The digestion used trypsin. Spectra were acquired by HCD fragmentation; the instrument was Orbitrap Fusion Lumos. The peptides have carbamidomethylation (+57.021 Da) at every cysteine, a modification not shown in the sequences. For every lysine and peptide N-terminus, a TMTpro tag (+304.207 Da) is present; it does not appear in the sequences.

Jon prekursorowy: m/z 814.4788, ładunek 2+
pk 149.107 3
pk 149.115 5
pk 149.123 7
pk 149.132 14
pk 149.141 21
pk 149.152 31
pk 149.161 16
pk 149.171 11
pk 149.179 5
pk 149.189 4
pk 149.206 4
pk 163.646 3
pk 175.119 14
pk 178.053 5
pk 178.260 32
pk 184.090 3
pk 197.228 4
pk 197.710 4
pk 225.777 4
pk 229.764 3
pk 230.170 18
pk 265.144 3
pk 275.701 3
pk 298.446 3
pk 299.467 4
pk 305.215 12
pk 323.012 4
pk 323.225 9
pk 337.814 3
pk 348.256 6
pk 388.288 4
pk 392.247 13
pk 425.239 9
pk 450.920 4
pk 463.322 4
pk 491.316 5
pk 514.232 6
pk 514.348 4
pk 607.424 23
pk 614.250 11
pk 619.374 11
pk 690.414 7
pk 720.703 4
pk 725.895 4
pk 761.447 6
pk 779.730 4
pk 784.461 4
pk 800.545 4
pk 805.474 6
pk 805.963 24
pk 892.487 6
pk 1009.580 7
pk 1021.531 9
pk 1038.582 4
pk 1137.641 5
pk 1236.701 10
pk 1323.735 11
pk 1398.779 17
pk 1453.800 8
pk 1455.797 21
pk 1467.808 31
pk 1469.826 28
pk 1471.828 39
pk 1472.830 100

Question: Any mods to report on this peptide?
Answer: No reportable modification.

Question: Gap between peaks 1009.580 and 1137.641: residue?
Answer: They sit 128.061 apart, and that matches glutamine (Q) (residue mass 128.059).

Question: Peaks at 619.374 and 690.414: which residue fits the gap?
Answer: A residue mass of 71.037, that of alanine (A), matches the observed gap of 71.040.

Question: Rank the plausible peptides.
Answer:
1. SVQAAMEKR (prob. 99%)

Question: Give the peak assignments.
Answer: y1 (175.119); y2 (607.424); y6 (1009.580); y7 (1137.641); y8 (1236.701); b1 (392.247); b2 (491.316); b3 (619.374); b4 (690.414); b5 (761.447); b6 (892.487); b7 (1021.531); a2 (463.322); precursor-H2O²⁺ (805.474); precursor-NH3²⁺ (805.963); whole tag (305.215)

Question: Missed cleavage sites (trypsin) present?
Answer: Yes, 1: after K8.

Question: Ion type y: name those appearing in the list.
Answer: y1, y2, y6, y7 and y8.

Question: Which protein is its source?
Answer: Delta(3,5)-Delta(2,4)-dienoyl-CoA isomerase, mitochondrial (Ech1, O35459), residues 309 to 317.